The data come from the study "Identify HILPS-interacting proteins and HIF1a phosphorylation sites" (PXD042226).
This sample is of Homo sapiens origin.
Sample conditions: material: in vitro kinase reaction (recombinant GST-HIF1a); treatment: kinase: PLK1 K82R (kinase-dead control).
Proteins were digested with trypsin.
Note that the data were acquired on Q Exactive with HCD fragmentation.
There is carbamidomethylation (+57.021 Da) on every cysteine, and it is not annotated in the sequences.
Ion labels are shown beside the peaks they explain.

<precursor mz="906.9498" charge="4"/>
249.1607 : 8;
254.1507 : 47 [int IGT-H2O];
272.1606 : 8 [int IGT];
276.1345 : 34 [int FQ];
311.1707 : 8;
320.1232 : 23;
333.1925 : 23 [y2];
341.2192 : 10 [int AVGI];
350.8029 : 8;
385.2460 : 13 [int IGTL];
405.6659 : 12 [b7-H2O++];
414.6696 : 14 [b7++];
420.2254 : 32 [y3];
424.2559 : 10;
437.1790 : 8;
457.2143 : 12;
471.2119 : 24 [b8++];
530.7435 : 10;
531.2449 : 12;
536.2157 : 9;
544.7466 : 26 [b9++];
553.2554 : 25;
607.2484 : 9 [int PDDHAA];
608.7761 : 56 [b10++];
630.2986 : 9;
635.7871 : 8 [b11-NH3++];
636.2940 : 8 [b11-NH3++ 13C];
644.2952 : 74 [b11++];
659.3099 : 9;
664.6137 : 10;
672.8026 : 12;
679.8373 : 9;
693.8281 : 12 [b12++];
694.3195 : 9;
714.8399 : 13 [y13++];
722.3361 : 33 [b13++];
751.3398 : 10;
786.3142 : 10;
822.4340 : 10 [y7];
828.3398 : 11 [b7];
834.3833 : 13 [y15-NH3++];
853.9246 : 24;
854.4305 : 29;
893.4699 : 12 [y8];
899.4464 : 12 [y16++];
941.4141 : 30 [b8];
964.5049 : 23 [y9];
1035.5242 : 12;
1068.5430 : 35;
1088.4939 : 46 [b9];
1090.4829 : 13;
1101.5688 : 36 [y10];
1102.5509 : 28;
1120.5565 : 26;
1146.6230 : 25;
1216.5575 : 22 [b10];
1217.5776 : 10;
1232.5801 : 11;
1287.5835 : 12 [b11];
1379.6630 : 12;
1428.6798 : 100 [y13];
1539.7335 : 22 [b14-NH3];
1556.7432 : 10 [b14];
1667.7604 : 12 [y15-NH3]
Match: (+43.01)-KMEHDGSLFQAVGIGTLLQQPDDHAATTSLSWK [80%]
Precursor neutral mass: 3623.770 Da